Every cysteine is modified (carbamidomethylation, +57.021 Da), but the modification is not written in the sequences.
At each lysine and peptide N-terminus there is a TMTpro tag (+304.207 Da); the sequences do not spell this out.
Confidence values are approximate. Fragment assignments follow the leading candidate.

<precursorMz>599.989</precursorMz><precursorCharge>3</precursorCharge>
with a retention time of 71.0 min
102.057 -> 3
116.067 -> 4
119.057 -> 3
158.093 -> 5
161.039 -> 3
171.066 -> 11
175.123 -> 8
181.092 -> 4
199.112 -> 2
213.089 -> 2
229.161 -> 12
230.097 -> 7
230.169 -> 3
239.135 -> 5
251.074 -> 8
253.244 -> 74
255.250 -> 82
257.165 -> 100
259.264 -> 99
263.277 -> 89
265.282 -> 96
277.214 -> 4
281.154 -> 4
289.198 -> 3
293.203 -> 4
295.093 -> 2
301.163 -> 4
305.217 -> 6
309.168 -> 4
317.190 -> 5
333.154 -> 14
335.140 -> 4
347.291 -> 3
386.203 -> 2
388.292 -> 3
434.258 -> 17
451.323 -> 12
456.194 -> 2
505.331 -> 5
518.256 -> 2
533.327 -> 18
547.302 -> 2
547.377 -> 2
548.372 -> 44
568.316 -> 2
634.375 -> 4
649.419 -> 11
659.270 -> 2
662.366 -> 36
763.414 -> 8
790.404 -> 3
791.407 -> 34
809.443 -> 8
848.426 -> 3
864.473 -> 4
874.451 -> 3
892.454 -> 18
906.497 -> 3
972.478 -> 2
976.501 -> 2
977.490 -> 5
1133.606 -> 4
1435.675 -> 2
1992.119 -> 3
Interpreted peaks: 451.32 is y_1 +K; 548.37 is y_2 +P; 649.42 is y_3 +T; 809.44 is y_4 +C; 906.50 is y_5 +P; 434.26 is b_1 +E; 533.33 is b_2 +V; 662.37 is b_3 +E; 791.41 is b_4 +E; 892.45 is b_5 +T; 874.45 is b_5-H2O; 505.33 is a_2; 634.38 is a_3; 763.41 is a_4
Match: EVEETPCTPK [secure, 99%]
PTMs: only the fixed ones | Formula: C65[13C]14H130N14[15N]4O26S | Share of listed intensity explained: 23% | Cleavages seen: 9 of 9 | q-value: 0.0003

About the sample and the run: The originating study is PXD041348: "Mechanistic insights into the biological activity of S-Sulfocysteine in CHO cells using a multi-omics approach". The origin of the sample is Cricetulus griseus. Sample conditions: run type: fraction series; strain: CHO-K1 GS; material: cells; extract: tryptic peptides, high pH reversed-phase fraction; fraction: fraction 1. Digestion was done with trypsin. The instrument used was timsTOF Pro.